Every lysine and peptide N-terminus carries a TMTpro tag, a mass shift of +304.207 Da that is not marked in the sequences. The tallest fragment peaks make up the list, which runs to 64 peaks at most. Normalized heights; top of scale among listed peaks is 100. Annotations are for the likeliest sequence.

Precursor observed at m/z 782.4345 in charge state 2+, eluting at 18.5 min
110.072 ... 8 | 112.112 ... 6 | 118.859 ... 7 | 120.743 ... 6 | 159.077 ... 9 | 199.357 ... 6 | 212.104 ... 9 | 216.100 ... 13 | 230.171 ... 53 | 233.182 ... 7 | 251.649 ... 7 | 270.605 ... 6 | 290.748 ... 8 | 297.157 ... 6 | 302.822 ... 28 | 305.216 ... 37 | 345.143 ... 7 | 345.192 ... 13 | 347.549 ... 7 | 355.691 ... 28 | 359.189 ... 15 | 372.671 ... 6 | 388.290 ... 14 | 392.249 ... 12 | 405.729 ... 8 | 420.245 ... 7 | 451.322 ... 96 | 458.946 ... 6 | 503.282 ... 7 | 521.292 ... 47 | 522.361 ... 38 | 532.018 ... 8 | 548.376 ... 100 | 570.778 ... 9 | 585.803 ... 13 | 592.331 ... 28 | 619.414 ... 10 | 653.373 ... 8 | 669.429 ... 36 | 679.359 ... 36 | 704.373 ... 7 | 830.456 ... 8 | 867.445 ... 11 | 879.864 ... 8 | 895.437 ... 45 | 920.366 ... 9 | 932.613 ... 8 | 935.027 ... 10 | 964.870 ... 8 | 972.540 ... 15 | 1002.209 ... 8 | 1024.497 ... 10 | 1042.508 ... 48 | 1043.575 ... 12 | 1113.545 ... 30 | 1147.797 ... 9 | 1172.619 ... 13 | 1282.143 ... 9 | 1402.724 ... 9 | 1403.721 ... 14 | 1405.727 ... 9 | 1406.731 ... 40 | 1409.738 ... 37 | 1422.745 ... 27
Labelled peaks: y_1 +K (451.322), y_2 +A (522.361), y_3 +F (669.429), y_6 +SSE (972.540), y_7 +A (1043.575), y_8 +E (1172.619), b_1 +S (392.249), b_2 +E (521.292), b_3 +A (592.331), b_4 +S (679.359), b_6 +SE (895.437), b_7 +F (1042.508), b_8 +A (1113.545), b_2-H2O (503.282), b_7-H2O (1024.497), a_6 (867.445), internal AS (159.077), intact tag (305.216)
Best candidate: SEASSEFAK (prob. 99%)
Formula: C56[13C]14H112N12[15N]4O23 | Error: +6.8 ppm | Intensity explained: 45% | Bonds covered: 7 of 8 | Stretches of unproven order: S5-E6

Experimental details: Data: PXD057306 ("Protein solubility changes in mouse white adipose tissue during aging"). The sample material stems from Mus musculus. Enzymatic digestion was performed using trypsin. Instrument and fragmentation method: Q Exactive HF, HCD.